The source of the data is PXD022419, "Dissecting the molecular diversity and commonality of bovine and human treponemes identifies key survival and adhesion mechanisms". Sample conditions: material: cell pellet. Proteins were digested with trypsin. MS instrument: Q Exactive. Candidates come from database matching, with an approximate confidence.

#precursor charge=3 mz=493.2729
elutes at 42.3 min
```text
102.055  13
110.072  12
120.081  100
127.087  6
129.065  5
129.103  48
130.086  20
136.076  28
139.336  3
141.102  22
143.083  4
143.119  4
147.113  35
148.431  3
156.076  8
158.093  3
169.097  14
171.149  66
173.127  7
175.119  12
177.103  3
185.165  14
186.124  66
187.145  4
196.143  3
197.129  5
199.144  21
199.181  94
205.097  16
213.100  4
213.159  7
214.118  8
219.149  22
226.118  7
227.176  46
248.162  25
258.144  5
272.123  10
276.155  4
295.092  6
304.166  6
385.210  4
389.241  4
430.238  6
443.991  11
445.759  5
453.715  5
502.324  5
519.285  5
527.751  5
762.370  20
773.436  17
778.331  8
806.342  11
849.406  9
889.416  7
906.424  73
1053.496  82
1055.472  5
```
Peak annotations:
  147.113 y1 +K
  248.162 y2 +T
  519.285 y4 +RD
  762.370 y7 +GGE
  849.406 y8 +S
  906.424 y9 +G
  453.715 y9++
  1053.496 y10 +F
  227.176 b2 +LI
  129.103 y1-H2O
  130.086 y1-NH3
  889.416 y9-NH3
  199.181 a2
  171.149 VV-CO internal
  177.103 FG-CO internal
  185.165 IV-CO internal
  199.144 VV internal
  205.097 FG internal
  213.159 IV internal
  304.166 VFG internal
  102.055 immonium E
  120.081 immonium F
Candidates, best first:
* LIVVFGSGGERDTK [99%]
Chemical formula: C65H108N18O21 | Theoretical neutral mass: 1476.7936 Da | Explained intensity: 67% | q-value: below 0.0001 | Source protein: UDP-N-acetylmuramyl-tripeptide synthetase (murE, A0AAE6IR27) | Observed mass: 1476.797 Da